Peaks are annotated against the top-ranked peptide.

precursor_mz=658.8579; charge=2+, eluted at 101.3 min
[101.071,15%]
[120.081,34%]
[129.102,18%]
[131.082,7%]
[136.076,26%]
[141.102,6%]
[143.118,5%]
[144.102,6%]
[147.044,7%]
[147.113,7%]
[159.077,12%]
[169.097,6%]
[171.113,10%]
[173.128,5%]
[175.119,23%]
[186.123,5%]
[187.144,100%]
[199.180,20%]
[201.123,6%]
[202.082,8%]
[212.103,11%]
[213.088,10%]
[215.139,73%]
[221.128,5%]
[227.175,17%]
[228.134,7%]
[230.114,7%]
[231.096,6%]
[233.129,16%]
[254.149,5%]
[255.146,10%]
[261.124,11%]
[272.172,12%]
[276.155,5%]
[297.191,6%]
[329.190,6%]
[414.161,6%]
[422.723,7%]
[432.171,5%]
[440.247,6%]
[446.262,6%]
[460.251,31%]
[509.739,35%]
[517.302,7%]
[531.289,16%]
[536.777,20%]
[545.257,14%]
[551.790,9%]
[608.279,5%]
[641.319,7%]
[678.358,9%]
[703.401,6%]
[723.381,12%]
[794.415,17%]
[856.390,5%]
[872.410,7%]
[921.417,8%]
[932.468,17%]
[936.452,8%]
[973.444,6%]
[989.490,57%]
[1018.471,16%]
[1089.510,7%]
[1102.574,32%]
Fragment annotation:
ion	m/z
y1	147.113
y2	276.155
y4	446.262
y5	517.302
y7	703.401
y10	932.468
y11	989.490
y12	1102.574
y12 2+	551.790
b2	215.139
y1-H2O	129.102
a2	187.144
IGG internal	228.134
Call: TIIGGGDSVAAVEK, 99%
Theoretical neutral mass: 1315.6983 Da
Precursor error: +2.2 ppm
Share of listed intensity explained: 38%
Backbone bonds with an ion: 8 of 13
Observed mass: 1315.701 Da
Cleavage: one end was not made by the enzyme

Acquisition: Sample conditions: organism: Synechococcus; treatment: cyanophage infection. Digestion of the proteins employed trypsin. The peptide ions were fragmented by HCD; the mass spectrometer was Q Exactive.